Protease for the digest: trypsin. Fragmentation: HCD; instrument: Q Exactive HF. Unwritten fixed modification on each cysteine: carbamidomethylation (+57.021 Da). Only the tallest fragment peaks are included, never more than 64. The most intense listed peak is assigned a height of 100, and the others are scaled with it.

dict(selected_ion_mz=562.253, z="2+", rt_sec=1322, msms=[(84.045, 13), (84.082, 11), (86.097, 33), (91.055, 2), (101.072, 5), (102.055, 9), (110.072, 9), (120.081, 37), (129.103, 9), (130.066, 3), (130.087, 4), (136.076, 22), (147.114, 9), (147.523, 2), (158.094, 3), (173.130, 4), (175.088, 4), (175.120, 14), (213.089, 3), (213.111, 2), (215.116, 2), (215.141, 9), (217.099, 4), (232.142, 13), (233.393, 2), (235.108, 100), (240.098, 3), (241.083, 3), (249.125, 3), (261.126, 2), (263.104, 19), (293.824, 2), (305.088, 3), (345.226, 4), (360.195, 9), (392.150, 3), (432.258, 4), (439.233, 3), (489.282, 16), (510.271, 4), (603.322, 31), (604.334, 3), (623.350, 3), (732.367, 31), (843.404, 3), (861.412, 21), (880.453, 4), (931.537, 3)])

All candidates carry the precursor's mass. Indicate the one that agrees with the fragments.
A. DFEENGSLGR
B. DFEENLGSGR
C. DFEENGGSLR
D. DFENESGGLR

A: DFEENGSLGR. The number of matched b and y ions is 10 for A, 8 for B, 8 for C and 7 for D.

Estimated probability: 0.99
Peak annotations:
84.045 → imm E-H2O
86.097 → imm L/I
102.055 → imm E
120.081 → imm F
158.094 → y1-NH3
175.120 → y1
215.116 → y2-NH3
232.142 → y2
235.108 → a2
263.104 → b2
345.226 → y3
392.150 → b3
432.258 → y4
489.282 → y5
603.322 → y6
732.367 → y7
843.404 → y8-H2O
861.412 → y8
Looks chimeric with: LEQEIATYR (2+, m/z 561.79): y3 439.233, y4 510.271, y5 623.350, y7 880.453